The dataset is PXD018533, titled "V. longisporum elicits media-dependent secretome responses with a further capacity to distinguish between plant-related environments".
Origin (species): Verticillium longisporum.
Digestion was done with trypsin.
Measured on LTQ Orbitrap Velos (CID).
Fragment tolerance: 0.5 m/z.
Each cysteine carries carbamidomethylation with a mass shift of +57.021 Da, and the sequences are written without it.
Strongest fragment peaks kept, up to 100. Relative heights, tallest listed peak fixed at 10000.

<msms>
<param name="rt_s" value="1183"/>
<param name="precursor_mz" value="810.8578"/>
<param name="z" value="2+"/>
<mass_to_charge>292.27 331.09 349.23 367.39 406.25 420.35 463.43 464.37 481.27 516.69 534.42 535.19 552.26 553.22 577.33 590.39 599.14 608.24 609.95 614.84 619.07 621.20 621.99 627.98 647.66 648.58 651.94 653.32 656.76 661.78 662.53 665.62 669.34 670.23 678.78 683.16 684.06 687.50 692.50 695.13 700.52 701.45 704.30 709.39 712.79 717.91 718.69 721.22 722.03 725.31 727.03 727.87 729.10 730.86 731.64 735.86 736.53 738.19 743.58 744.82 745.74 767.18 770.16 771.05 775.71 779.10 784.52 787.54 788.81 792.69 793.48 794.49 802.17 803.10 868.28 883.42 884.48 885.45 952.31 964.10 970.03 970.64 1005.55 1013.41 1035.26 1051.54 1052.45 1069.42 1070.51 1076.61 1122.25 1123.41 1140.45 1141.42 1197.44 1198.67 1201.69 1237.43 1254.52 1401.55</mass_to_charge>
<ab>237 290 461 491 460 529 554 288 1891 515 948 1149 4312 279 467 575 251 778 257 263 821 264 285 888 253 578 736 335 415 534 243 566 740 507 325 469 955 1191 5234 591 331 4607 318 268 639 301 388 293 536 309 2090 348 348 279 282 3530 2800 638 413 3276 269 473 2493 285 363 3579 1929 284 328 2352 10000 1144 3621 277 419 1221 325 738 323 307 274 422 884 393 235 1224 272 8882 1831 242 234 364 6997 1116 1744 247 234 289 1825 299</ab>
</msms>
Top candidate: APNHSTQM[Oxidation]SVAGGFSN
How sure: confident
Modified residues: oxidation on M8
Formula: C66H101N21O25S
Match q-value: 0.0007
Precursor neutral mass: 1619.701 Da
Residues the ladder does not order: A1-P2, N3-H4, S5-T6, S9-V10
Fragment annotation: 420.35 = b4, 481.27 = y5, 535.19 = y6-17 or b10^2, 552.26 = y6, 553.22 = y6 isotope, 608.24 = b6, 627.98 = b13^2, 701.45 = b14^2, 727.03 = y14^2, 738.19 = y8, 744.82 = b15^2, 802.17 = precursor-18^2, 868.28 = y9-17, 883.42 = b8, 884.48 = b8 isotope, 885.45 = y9, 952.31 = b9-18, 1013.41 = y10, 1051.54 = b10-18, 1069.42 = b10, 1070.51 = b10 isotope, 1123.41 = b11-17, 1140.45 = b11, 1141.42 = b11 isotope, 1197.44 = b12, 1237.43 = b13-17, 1254.52 = b13, 1401.55 = b14